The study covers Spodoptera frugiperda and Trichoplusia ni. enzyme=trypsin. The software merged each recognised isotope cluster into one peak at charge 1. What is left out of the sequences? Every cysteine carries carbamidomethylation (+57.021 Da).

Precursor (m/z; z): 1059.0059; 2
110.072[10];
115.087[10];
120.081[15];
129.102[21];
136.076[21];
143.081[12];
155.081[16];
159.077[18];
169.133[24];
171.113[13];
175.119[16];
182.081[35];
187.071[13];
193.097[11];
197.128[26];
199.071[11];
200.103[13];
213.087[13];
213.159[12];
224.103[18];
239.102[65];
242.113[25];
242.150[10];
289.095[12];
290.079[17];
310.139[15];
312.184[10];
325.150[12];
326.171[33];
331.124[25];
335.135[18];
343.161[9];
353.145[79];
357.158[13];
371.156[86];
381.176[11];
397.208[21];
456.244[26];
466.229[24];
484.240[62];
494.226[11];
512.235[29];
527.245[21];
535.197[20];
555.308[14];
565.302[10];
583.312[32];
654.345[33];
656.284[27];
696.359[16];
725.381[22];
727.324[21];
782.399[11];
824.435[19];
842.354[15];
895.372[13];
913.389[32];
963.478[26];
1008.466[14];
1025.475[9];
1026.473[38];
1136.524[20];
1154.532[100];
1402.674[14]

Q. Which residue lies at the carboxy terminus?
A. Tyrosine, written Y.

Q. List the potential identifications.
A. SAGDPVEADALQPGSELVAAGY
Chance of being right: 0.99
Other possibilities: none found

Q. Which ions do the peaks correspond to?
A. y1 +Y = 182.081; y2 +G = 239.102; y3 +A = 310.139; y4 +A = 381.176; y10 = 963.478; b2 +SA = 159.077; b4 +GD = 331.124; b6 +PV = 527.245; b7 +E = 656.284; b8 +A = 727.324; b9 +D = 842.354; b10 +A = 913.389; b11 +L = 1026.473; b12 +Q = 1154.532; b10-H2O = 895.372; b11-H2O = 1008.466; b12-H2O = 1136.524; AAG internal = 200.103; PGS-H2O internal = 224.103; PGS internal = 242.113; VAA internal = 242.150; PVE internal = 326.171; PGSE internal = 371.156; PVEA internal = 397.208; PGSEL internal = 484.240; PVEAD internal = 512.235; PGSELV internal = 583.312; Imm-Y = 136.076

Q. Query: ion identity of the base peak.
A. The identity of the m/z 1154.532 peak is b12: the first 12 residues (SAGDPVEADALQ), charge 1+.

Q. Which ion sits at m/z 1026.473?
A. The identity of the m/z 1026.473 peak is b11: the first 11 residues (SAGDPVEADAL), charge 1+.

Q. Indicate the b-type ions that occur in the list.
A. b2, b4, b6, b7, b8, b9, b10, b11 and b12.

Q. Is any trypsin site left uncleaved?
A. The peptide contains none.